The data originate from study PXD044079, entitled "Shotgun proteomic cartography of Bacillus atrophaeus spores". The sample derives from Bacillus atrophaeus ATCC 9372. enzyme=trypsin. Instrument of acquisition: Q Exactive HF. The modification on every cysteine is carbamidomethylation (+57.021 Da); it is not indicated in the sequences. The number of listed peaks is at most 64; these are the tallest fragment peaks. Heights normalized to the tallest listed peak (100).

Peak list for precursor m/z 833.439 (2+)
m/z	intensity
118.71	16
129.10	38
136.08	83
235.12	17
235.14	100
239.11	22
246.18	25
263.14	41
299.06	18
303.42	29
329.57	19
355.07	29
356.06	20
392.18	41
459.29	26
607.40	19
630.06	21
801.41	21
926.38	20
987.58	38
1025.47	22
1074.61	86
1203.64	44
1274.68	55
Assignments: y2 +VK at 246.18; y4 +NV at 459.29; y9 at 987.58; y10 +S at 1074.61; y11 +E at 1203.64; y12 +A at 1274.68; b2 +VY at 263.14; b3 +E at 392.18; y1-18 at 129.10; a2 at 235.14; Imm-Y at 136.08
Proposed peptide: VYEAESTSQVLNVVK
Confidence in the match: 99%
Explained intensity: 68%
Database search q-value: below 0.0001
Protein match: Activator of nitric oxide reductase (BATR1942_08360, A0ABM5LXD0)
Organism: Bacillus atrophaeus